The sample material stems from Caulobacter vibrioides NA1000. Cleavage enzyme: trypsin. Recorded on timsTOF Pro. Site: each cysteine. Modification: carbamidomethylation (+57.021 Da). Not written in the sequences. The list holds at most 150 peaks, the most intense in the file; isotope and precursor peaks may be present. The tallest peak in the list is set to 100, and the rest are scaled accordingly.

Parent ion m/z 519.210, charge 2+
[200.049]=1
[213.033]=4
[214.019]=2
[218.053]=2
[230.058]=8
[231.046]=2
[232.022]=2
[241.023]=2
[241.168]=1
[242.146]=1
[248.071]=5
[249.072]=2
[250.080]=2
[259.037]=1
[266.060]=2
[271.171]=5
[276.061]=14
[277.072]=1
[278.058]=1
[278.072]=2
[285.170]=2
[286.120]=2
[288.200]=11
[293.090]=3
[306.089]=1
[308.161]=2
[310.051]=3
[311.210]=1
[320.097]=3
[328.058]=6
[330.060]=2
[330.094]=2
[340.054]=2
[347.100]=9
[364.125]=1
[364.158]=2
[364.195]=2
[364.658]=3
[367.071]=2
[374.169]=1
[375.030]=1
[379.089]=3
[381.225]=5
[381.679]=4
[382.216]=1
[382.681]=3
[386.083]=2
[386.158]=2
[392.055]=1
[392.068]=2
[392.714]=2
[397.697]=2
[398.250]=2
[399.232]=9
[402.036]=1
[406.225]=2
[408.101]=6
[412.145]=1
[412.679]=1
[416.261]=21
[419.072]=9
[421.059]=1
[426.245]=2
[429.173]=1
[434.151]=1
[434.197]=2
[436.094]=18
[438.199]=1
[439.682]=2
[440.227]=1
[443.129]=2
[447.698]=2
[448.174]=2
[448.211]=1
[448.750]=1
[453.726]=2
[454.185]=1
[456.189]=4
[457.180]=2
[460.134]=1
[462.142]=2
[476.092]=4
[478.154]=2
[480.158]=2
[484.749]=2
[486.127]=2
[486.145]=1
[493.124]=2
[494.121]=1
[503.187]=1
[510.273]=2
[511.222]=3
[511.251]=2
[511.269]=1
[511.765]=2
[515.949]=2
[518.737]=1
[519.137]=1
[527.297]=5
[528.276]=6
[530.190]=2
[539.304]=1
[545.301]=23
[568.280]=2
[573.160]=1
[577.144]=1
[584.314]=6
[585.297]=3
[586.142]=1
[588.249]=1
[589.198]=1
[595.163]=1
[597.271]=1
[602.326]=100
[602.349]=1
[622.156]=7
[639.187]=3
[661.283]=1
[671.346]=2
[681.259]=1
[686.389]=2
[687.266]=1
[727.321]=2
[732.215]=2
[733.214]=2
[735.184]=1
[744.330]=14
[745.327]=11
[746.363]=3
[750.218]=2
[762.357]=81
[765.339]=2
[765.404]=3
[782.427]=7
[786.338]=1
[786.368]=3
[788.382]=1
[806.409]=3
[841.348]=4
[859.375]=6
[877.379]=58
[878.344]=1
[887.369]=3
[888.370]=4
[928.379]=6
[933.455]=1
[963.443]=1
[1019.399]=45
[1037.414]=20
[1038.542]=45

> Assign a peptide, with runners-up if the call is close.
1) CDCGEQLR - firm, 99%

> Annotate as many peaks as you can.
248.071 a2; 249.072 a2 M+1; 271.171 y2-NH3; 276.061 b2; 288.200 y2; 347.100 CGE internal; 381.679 y6++; 398.250 y3-H2O; 399.232 y3-NH3; 408.101 a3; 416.261 y3; 436.094 b3; 493.124 b4; 527.297 y4-H2O; 528.276 y4-NH3; 545.301 y4; 584.314 y5-H2O; 585.297 y5-NH3; 602.326 y5; 622.156 b5; 732.215 b6-H2O; 733.214 b6-H2O M+1; 744.330 y6-H2O; 745.327 y6-H2O M+1; 750.218 b6; 762.357 y6; 859.375 y7-H2O; 877.379 y7; 1037.414 prec

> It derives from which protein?
Multifunctional fusion protein (ribA, A0A0H3C6U2), residues 266 to 273.

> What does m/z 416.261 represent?
m/z: 416.261 | Ion: y3 | Description: the last 3 residues (QLR), charge 1+